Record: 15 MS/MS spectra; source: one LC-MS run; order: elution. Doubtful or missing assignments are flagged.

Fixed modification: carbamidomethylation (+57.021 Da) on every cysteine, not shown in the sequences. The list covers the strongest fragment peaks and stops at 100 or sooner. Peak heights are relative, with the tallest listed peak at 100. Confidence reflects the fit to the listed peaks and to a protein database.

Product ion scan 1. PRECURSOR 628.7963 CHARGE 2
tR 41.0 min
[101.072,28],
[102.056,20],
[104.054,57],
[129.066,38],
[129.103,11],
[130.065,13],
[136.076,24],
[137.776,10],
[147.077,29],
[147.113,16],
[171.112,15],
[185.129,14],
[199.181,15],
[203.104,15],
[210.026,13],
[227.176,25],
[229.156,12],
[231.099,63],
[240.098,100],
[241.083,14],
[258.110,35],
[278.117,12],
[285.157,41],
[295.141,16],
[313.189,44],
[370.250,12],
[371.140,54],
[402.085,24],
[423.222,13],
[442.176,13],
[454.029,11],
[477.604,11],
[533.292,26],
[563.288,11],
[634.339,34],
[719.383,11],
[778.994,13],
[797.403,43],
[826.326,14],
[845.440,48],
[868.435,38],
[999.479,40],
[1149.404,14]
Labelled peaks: {"101.072": "Q immonium", "102.056": "a1", "104.054": "M immonium", "129.103": "y1-H2O", "136.076": "Y immonium", "147.113": "y1", "240.098": "b2-H2O", "241.083": "b2-NH3", "258.110": "b2", "371.140": "b3-H2O", "442.176": "b4-H2O", "533.292": "y5", "634.339": "y6", "797.403": "y7", "868.435": "y8", "999.479": "y9"}
Likeliest peptide: EQMAYTGDTIK
Assignment confidence: confident, 99%
Other possibilities: none close
Cleavages seen: 6 of 10

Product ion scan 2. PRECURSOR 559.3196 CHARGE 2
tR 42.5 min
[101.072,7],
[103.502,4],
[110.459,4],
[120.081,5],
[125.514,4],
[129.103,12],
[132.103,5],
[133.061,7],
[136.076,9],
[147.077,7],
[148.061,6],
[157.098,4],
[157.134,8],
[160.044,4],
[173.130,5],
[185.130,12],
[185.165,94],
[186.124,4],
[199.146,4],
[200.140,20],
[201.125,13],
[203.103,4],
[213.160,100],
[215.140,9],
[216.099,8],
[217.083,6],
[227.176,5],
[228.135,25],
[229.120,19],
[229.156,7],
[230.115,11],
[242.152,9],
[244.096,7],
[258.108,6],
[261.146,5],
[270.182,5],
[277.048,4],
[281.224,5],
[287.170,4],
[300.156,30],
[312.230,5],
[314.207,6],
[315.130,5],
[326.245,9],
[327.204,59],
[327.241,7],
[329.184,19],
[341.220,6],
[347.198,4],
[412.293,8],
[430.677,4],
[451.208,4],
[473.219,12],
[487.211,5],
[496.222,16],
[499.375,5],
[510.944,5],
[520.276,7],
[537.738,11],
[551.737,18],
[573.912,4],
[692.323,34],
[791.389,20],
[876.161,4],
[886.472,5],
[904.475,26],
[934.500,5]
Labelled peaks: no ion series assigned
Likeliest peptide: not identified

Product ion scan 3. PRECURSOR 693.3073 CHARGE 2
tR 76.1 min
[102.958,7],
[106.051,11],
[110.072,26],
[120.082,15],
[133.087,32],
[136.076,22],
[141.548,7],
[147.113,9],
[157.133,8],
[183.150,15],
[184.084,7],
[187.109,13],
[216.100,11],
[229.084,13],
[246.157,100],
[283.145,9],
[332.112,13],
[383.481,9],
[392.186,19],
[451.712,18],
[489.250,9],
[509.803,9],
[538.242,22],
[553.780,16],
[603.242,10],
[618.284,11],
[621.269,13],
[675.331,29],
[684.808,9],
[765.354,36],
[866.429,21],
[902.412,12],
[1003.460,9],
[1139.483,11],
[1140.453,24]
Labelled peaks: no ion series assigned
Likeliest peptide: no peptide assigned

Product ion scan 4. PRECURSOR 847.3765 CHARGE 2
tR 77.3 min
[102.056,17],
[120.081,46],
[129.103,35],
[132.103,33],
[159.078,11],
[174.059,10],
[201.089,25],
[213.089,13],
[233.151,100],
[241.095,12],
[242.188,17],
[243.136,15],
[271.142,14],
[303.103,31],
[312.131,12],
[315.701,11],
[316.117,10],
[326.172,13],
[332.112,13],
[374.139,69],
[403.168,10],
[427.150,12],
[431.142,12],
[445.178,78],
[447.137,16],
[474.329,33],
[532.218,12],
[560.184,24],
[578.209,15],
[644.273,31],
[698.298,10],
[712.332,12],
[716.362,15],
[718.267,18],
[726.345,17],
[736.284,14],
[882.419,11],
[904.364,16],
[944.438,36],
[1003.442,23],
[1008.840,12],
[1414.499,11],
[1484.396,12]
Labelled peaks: {"102.056": "E immonium", "120.081": "F immonium", "132.103": "y1", "159.078": "b2", "233.151": "y2", "271.142": "int VNG", "316.117": "int GEE", "431.142": "int GEED", "718.267": "b7-H2O", "736.284": "b7", "1003.442": "b10"}
Likeliest peptide: ASFGEEDPAVNGSAETL
Assignment confidence: probable, 85%
Other possibilities: anything else (unlikely, 15%)
Cleavages seen: 5 of 16

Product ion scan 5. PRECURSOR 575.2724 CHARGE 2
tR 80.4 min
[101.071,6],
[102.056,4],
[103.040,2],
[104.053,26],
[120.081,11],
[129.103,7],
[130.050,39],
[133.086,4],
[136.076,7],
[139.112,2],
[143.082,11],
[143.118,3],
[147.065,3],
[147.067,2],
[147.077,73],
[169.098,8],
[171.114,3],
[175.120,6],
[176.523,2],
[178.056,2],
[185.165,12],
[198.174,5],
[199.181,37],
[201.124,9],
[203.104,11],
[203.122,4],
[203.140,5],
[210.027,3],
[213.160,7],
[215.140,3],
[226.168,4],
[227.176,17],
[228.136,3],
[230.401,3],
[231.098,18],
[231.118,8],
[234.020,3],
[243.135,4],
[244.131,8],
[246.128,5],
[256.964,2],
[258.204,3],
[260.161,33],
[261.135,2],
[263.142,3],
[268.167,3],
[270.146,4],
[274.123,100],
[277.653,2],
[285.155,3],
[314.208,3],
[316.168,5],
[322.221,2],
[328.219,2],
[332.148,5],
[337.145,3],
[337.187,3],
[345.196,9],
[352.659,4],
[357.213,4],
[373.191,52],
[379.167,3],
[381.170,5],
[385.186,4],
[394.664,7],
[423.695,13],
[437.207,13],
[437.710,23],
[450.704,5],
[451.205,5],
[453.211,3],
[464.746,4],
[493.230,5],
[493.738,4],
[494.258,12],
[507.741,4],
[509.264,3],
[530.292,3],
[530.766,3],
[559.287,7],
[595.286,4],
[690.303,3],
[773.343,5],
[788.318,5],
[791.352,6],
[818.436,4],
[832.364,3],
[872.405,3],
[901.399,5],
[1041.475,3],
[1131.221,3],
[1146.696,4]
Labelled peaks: no ion series assigned
Likeliest peptide: unassigned

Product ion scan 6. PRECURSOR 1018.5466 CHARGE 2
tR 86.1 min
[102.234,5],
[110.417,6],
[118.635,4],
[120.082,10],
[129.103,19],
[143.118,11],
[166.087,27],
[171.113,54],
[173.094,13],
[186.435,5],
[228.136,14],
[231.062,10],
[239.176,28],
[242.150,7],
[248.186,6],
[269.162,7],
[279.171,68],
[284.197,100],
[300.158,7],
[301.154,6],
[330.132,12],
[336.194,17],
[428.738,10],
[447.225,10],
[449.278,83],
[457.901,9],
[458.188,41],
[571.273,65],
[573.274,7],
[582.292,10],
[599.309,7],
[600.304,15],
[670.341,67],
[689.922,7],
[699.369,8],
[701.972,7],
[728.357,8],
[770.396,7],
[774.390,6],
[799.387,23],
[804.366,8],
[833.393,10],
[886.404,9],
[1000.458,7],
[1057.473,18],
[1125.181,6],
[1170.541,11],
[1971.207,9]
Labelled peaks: no ion series assigned
Likeliest peptide: no peptide assigned

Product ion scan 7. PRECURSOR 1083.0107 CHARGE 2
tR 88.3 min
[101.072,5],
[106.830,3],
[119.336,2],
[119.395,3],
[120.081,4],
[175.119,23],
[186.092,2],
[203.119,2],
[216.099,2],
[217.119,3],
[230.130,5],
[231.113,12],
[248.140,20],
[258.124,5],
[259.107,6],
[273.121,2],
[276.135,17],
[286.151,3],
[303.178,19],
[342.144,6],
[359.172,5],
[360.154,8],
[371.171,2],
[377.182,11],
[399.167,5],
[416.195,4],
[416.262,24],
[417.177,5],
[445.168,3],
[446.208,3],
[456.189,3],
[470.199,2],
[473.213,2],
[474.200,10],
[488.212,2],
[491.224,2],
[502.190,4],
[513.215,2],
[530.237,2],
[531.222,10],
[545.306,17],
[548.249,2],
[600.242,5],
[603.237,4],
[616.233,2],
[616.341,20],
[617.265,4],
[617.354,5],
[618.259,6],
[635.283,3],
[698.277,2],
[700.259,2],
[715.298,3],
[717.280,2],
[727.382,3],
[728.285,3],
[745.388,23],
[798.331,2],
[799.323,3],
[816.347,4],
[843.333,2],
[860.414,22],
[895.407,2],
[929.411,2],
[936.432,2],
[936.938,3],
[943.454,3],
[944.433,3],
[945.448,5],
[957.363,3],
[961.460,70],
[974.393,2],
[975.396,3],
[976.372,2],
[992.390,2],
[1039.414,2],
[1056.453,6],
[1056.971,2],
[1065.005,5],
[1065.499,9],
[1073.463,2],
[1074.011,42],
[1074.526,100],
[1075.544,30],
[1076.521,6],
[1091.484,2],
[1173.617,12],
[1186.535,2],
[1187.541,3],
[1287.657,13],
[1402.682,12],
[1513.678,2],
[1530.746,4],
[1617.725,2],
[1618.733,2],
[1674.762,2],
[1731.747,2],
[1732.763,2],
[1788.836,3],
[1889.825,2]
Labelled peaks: {"101.072": "a1", "120.081": "F immonium", "175.119": "y1", "216.099": "int SQ", "248.140": "a2", "258.124": "b2-H2O", "259.107": "b2-NH3", "273.121": "int GSQ", "276.135": "b2", "286.151": "y2-NH3", "303.178": "y2", "359.172": "b3-H2O", "360.154": "b3-NH3", "377.182": "b3", "416.195": "b4-H2O", "416.262": "y3", "417.177": "b4-NH3", "445.168": "int SQDN", "473.213": "b5-H2O", "474.200": "b5-NH3", "491.224": "b5", "530.237": "b6-H2O", "531.222": "b6-NH3", "545.306": "y4", "548.249": "b6", "616.341": "y5", "617.265": "b7-H2O", "618.259": "b7-NH3", "635.283": "b7", "727.382": "y6-H2O", "745.388": "y6", "860.414": "y7", "936.432": "y18-H2O++", "936.938": "y18-NH3++", "943.454": "y8-H2O", "944.433": "y8-NH3", "945.448": "y18++", "961.460": "y8", "974.393": "b10-H2O", "1073.463": "b11-H2O", "1074.011": "parent-H2O++", "1091.484": "b11", "1173.617": "y10", "1187.541": "b12-NH3", "1287.657": "y11", "1402.682": "y12", "1530.746": "y13", "1731.747": "b17-H2O", "1732.763": "b17-H2O iso1", "1788.836": "y17"}
Likeliest peptide: QFTGGGSQDNVITDEAELQR
Assignment confidence: confident, 99%
Other possibilities: none close
Cleavages seen: 17 of 19

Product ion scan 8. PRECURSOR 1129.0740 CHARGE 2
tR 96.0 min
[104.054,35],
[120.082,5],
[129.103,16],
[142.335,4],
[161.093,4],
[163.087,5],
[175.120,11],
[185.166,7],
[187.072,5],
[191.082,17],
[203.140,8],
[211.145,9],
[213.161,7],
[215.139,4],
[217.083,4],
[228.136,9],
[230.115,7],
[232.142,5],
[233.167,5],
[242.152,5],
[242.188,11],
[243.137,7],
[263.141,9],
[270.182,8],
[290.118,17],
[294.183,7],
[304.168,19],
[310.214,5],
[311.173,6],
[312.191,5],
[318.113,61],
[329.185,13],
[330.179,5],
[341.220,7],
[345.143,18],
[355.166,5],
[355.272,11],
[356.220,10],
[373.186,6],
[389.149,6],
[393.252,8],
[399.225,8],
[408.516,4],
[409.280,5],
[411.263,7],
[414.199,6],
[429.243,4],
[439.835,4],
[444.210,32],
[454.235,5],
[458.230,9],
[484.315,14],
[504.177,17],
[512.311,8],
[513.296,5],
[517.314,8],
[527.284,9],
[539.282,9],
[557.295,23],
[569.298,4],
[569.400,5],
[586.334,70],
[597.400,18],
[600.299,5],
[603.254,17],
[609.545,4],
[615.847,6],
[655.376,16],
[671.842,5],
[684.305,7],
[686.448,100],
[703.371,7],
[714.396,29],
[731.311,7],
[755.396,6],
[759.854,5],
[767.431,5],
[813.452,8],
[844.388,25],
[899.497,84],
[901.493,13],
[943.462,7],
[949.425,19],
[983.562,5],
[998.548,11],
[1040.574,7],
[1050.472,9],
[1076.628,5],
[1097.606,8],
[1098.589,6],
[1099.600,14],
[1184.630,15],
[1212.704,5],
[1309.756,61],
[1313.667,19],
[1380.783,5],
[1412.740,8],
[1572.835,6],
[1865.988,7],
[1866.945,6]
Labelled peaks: no ion series assigned
Likeliest peptide: unidentified

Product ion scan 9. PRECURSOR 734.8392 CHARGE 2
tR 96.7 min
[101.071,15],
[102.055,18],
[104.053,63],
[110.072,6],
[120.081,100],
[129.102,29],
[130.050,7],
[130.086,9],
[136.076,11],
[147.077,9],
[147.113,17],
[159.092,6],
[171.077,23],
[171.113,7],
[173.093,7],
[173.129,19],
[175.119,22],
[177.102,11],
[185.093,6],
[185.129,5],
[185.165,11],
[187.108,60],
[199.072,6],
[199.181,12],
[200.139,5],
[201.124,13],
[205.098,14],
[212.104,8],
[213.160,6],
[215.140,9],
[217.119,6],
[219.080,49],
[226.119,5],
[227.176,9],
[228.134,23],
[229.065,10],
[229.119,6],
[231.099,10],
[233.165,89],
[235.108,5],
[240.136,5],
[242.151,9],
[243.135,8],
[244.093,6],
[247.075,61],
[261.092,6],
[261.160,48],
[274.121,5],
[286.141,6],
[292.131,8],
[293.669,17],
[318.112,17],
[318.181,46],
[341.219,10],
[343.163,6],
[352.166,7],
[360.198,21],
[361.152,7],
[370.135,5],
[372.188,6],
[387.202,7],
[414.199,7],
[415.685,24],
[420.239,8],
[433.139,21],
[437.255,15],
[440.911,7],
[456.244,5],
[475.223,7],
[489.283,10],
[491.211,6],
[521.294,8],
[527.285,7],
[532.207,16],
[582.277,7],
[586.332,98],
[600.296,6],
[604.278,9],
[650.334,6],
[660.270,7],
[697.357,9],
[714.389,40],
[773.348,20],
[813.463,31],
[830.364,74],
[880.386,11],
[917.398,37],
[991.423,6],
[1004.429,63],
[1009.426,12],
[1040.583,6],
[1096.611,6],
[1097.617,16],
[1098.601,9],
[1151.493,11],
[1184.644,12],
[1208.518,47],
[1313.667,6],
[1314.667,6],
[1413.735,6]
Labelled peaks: {"102.055": "E immonium", "120.081": "F immonium", "175.119": "y1", "233.165": "a2", "261.160": "b2", "274.121": "int GFS-H2O", "292.131": "int GFS", "318.181": "b3", "352.166": "int FGF", "360.198": "y3", "415.685": "y7++", "475.223": "y4", "830.364": "y7", "917.398": "y8", "1004.429": "y9", "1151.493": "y10", "1208.518": "y11"}
Likeliest peptide: LFGFSSPEEDNAR
Assignment confidence: confident, 99%
Other possibilities: none close
Cleavages seen: 8 of 12

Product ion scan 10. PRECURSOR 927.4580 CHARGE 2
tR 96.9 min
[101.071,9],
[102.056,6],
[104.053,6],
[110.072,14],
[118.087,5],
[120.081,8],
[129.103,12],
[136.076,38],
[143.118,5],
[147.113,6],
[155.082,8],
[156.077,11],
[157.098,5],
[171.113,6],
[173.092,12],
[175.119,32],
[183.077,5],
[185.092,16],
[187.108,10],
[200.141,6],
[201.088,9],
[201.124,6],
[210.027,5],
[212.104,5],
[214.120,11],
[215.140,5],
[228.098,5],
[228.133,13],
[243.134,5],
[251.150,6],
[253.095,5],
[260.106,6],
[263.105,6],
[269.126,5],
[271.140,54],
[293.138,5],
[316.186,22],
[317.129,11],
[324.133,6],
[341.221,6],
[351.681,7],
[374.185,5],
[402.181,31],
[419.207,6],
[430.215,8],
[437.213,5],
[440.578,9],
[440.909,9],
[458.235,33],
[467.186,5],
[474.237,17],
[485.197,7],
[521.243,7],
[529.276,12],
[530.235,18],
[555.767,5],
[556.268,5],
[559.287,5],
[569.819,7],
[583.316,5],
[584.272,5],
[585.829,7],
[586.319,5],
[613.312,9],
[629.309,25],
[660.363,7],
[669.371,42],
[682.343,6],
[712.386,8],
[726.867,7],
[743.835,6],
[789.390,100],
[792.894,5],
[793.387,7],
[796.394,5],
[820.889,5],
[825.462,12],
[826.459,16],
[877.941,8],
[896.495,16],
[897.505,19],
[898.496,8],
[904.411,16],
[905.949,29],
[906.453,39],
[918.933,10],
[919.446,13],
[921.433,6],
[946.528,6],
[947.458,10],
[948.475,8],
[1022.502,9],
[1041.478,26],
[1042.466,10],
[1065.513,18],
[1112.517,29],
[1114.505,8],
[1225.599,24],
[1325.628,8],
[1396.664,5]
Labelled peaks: no ion series assigned
Likeliest peptide: no reliable match

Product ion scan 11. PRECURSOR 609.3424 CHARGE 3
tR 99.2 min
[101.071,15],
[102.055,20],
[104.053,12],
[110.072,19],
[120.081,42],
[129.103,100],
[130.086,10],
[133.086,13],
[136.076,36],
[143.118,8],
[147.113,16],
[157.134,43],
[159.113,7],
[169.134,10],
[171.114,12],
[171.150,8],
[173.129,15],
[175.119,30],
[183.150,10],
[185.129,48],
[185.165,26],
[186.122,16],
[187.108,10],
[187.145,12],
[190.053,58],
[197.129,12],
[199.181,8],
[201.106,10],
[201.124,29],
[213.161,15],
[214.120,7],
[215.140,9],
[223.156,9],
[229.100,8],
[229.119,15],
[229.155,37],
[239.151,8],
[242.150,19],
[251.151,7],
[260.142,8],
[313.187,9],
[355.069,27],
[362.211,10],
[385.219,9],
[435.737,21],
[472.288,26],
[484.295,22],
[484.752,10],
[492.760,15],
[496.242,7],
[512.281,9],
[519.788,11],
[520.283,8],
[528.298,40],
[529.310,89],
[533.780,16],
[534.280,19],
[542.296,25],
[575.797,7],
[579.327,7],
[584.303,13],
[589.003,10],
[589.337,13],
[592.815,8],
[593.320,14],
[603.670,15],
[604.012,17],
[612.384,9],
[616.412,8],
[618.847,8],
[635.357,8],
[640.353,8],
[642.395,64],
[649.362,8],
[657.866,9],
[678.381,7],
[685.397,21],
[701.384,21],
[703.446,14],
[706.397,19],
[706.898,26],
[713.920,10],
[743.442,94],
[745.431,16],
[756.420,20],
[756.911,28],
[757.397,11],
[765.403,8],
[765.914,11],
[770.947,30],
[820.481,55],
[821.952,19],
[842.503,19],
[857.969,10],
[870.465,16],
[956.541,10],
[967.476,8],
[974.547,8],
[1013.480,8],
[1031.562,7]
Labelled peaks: {"102.055": "E immonium", "120.081": "b2-NH3++", "175.119": "y1", "239.151": "b2-NH3", "313.187": "y6-NH3++", "362.211": "b6-H2O++", "385.219": "b3", "435.737": "b7++", "472.288": "y4", "484.295": "b4", "492.760": "b8++", "512.281": "y5-NH3", "529.310": "y5", "533.780": "b9-NH3++", "534.280": "b9-NH3++ iso1", "542.296": "b9++", "584.303": "b10-NH3++", "592.815": "b10++", "603.670": "parent-NH3+++", "612.384": "b5", "640.353": "b11-H2O++", "642.395": "y6", "649.362": "b11++", "743.442": "y7", "842.503": "y8", "870.465": "b7", "956.541": "y9", "967.476": "b8-NH3"}
Likeliest peptide: VREVKEENVTLGPTVR
Assignment confidence: confident, 99%
Other possibilities: none close
Cleavages seen: 10 of 15

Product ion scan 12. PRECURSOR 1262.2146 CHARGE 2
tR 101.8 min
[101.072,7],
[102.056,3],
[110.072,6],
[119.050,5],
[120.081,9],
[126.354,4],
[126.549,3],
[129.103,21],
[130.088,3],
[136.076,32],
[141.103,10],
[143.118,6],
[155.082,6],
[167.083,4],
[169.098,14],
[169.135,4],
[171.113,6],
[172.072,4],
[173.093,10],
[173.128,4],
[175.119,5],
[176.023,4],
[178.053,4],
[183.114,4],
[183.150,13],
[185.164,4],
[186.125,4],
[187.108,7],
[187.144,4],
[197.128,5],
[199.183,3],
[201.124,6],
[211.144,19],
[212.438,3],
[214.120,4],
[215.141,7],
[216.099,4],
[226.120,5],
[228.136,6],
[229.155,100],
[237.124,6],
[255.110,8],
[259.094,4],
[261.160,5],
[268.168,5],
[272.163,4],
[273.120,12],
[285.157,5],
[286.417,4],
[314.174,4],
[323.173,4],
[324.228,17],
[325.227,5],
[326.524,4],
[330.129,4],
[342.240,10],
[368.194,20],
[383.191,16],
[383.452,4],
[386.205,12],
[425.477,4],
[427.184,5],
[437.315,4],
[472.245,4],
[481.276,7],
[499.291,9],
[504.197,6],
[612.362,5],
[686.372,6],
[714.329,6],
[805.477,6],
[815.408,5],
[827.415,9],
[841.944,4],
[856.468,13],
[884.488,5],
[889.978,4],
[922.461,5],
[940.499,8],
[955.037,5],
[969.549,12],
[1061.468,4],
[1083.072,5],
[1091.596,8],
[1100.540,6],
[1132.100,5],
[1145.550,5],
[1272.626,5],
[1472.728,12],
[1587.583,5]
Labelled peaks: no ion series assigned
Likeliest peptide: no peptide assigned

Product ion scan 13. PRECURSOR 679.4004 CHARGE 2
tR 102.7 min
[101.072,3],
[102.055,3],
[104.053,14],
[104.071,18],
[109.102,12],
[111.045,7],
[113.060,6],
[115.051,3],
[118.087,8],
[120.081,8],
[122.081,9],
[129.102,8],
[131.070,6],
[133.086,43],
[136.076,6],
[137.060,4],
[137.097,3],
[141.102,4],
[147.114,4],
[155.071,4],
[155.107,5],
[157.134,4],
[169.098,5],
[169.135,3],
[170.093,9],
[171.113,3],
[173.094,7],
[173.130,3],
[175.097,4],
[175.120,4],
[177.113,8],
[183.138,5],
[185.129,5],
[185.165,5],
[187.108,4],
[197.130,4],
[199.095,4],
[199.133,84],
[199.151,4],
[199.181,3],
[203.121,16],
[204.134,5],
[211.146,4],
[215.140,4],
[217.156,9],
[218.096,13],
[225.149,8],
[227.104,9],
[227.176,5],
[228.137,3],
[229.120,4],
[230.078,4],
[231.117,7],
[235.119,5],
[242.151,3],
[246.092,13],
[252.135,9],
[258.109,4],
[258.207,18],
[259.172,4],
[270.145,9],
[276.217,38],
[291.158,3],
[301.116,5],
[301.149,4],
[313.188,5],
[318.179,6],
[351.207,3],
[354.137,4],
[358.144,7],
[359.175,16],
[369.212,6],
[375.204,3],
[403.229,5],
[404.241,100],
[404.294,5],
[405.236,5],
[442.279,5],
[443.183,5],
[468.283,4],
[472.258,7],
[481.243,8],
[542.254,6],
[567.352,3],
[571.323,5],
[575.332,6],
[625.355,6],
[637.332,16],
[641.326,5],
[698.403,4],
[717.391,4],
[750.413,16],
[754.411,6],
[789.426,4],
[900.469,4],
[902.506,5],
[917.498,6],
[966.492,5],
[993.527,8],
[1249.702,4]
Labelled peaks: no ion series assigned
Likeliest peptide: unknown
Seems to contain ions of: NMIIVPEMIGSVIGVYNGK, charge 3, m/z 678.70; its peaks: y1 147.114, y2 204.134, b2 246.092, y3 318.179, b3 359.175, b4 472.258, y4 481.243, b5 571.323, y6 637.332, y7 750.413

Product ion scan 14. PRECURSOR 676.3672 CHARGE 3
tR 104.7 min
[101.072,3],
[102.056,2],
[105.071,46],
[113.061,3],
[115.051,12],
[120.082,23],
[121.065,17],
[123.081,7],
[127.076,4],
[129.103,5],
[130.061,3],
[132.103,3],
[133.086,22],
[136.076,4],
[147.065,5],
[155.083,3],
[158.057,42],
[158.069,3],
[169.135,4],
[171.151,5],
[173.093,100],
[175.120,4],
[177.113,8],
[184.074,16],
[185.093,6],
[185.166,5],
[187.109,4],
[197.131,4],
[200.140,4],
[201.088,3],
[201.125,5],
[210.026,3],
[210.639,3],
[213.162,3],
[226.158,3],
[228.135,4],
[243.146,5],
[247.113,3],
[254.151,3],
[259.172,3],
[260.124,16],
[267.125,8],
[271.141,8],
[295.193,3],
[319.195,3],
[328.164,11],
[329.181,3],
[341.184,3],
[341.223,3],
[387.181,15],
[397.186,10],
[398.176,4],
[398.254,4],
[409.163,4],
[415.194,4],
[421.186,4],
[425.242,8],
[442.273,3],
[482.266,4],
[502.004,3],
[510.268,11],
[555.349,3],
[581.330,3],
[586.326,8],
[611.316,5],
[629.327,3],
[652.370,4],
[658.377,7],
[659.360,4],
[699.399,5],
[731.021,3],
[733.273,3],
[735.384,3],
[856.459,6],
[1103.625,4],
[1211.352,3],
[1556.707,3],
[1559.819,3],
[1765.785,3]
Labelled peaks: no ion series assigned
Likeliest peptide: none found

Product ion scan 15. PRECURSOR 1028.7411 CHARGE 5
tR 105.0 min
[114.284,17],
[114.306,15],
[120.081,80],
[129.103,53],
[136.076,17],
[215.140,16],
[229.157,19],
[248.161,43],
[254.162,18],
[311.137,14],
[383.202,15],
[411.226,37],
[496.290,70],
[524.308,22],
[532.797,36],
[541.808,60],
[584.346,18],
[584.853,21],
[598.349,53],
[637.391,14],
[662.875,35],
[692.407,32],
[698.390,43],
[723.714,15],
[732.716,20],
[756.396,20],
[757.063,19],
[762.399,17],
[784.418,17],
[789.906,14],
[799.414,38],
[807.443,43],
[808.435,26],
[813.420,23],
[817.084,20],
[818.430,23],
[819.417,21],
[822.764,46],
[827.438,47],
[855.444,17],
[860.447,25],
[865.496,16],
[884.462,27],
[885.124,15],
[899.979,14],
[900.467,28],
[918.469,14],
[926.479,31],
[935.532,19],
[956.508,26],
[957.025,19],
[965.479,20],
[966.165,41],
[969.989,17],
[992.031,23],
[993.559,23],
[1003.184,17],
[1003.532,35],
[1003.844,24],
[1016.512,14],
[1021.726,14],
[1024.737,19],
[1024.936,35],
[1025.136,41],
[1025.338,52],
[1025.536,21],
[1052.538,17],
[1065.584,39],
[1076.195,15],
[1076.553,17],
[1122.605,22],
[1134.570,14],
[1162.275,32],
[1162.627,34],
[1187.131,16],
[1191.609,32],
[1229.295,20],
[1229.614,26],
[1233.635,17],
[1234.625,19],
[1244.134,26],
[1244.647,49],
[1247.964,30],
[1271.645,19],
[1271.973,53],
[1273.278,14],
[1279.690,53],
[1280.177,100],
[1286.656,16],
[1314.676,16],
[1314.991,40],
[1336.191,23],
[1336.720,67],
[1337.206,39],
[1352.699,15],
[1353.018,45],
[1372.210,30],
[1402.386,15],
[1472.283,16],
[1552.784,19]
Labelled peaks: no ion series assigned
Likeliest peptide: not identified

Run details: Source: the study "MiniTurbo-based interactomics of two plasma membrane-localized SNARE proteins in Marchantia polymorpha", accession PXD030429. The sample originates from Marchantia polymorpha. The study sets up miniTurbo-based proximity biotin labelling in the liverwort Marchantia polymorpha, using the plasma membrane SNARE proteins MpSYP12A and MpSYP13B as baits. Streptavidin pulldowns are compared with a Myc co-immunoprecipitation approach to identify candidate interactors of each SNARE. Streptavidin or Myc-Trap pulldown, on-bead trypsin digestion, stage-tip desalting; nanoLC C18 (EASY-nLC) coupled to Q Exactive (Plus), DDA Top10/Top15 HCD. The peptides come from proteins digested with trypsin. Instrument and fragmentation method: Q Exactive, HCD.